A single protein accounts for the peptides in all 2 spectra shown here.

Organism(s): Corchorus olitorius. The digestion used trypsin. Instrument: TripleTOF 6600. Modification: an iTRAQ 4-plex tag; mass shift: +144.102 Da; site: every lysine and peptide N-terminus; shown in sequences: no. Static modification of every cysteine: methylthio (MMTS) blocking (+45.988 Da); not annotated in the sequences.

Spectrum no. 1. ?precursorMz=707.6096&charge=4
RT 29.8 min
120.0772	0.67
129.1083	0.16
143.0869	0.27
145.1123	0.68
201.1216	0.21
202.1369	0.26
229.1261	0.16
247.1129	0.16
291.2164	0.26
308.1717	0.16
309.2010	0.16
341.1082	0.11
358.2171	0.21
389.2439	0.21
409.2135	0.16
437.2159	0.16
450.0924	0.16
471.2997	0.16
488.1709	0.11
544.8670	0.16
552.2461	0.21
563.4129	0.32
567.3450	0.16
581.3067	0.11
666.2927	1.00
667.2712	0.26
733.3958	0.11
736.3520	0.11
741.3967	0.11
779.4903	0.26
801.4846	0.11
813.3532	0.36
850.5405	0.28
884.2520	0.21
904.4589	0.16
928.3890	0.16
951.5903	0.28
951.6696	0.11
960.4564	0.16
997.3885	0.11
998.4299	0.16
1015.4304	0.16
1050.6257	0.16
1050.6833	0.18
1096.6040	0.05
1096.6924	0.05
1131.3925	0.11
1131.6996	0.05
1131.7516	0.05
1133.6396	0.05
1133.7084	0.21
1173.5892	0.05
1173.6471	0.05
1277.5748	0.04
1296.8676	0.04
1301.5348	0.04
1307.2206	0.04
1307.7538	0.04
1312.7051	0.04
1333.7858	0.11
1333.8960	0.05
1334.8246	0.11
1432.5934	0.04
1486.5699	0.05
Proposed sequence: YEDNFDSTSNLTVM[+15.9949]VTATDKK (99%)
Labelled peaks: y1+ +K = 291.2164, y2+ +K = 563.4129, y4+ +TD = 779.4903, y5+ +A = 850.5405, y6+ +T = 951.5903, y7+ +V = 1050.6257, b1+ +Y = 308.1717, b2+ +E = 437.2159, b3+ +D = 552.2461, b4+ +N = 666.2927, b5+ +F = 813.3532, b6+ +D = 928.3890, b7+ +S = 1015.4304, b7-H2O+ = 997.3885, a2+ = 409.2135

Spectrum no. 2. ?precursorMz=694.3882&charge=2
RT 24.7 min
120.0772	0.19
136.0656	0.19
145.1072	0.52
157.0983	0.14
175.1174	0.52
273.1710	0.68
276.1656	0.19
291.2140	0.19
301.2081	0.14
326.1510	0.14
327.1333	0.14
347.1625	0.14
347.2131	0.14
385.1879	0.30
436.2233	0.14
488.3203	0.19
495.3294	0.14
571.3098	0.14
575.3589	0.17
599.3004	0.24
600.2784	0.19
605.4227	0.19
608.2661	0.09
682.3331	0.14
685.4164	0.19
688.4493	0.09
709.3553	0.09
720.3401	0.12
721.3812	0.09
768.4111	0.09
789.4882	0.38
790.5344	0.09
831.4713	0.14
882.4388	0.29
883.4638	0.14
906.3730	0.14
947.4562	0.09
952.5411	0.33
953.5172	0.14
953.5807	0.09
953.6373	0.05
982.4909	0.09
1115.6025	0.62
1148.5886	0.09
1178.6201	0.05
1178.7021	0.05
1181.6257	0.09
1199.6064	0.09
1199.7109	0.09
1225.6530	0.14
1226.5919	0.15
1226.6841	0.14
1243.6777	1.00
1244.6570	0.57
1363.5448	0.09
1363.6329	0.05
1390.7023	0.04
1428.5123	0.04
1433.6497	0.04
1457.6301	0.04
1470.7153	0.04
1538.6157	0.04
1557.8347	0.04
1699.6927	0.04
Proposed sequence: QYYTLSVLTR (99%)
Labelled peaks: y1+ +R = 175.1174, y2+ +T = 276.1656, y4+ +VL = 488.3203, y5+ +S = 575.3589, y7+ +TL = 789.4882, y8+ +Y = 952.5411, y9+ +Y = 1115.6025, b1+ +Q = 273.1710, b2+ +Y = 436.2233, b3+ +Y = 599.3004, b4-H2O+ = 682.3331, b6-H2O+ = 882.4388, b7-NH3+ = 982.4909, a3+ = 571.3098

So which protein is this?
23 kDa subunit of oxygen evolving system of photosystem II (COLO4_29888, A0A1R3HCQ1).

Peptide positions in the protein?
YEDNFDSTSNLTVMVTATDKK (109-129), QYYTLSVLTR (185-194).

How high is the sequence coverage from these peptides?
They account for 31 of the protein's 246 residues (13%).